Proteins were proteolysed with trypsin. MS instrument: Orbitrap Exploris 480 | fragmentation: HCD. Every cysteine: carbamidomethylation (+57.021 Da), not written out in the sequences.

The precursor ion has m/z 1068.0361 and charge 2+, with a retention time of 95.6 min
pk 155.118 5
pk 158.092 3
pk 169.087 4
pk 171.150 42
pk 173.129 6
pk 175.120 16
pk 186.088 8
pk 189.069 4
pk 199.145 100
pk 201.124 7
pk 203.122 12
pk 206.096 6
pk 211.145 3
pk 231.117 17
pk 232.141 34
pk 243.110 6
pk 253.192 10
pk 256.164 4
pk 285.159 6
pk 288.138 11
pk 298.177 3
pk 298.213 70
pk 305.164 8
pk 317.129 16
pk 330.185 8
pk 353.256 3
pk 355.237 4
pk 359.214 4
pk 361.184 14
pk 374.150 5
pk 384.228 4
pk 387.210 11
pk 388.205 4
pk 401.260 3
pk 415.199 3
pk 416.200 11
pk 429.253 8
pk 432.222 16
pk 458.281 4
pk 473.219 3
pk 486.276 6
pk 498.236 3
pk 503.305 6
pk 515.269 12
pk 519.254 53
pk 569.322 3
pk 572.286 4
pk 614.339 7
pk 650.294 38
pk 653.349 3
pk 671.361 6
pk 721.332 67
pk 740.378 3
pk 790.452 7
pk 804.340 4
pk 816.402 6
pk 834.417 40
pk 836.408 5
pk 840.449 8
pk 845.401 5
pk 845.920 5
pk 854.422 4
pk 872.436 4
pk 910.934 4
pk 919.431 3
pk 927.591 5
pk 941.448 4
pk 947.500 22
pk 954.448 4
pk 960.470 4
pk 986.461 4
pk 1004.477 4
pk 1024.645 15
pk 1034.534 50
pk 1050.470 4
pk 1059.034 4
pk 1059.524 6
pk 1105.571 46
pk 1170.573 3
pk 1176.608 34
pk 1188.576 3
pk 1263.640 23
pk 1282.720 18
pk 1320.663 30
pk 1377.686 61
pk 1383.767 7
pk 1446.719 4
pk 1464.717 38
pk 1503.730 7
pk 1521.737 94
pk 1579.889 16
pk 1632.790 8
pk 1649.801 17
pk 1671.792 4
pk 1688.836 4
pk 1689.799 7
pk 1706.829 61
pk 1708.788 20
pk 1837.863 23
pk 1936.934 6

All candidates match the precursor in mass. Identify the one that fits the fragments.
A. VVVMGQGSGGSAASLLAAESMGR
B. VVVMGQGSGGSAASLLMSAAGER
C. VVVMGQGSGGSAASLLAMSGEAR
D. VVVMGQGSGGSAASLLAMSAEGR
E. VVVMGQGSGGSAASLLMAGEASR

Answer D: VVVMGQGSGGSAASLLAMSAEGR. Tally of matched b and y ions: 27 for A, 28 for B, 28 for C, 30 for D and 26 for E.

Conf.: firm
Ion assignments: 199.145 is b2 | 1521.737 is y17 | 298.213 is b3 | 721.332 is y7 | 1377.686 is y15 | 1706.829 is y19 | 519.254 is y5 | 1034.534 is y10 | 1105.571 is y11 | 171.150 is a2 | 834.417 is y8 | 1464.717 is y16 | 650.294 is y6 | 232.141 is y2 | 1176.608 is y12 | 1320.663 is y14 | 1263.640 is y13 | 1837.863 is y20 | 947.500 is y9 | 1649.801 is y18 | 231.117 is int VM | 317.129 is int MGQ | 175.120 is y1 | 432.222 is y4 | 361.184 is y3 | 203.122 is int VM-CO | 416.200 is int VMGQ | 387.210 is int VVMG | 288.138 is int VMG | 186.088 is int GQ | 330.185 is int VVM | 429.253 is b4 | 1689.799 is y19-NH3 | 1503.730 is y17-H2O | 614.339 is b6 | 201.124 is int SL | 1936.934 is y21 | 486.276 is b5 | 816.402 is y8-H2O | 1059.524 is precursor-NH3^2 | 671.361 is b7 | 173.129 is int SL-CO | 243.110 is int GQG | 374.150 is int MGQG | 845.401 is y19-NH3^2 | 872.436 is b10 | 1059.034 is precursor-H2O^2 | 854.422 is b10-H2O | 458.281 is a5 | 941.448 is b11-H2O | 189.069 is int MG | 158.092 is y1-NH3 | 653.349 is b7-H2O | 740.378 is b8-H2O | 415.199 is y4-NH3 | 919.431 is y20^2 | 1188.576 is b14 | 401.260 is a4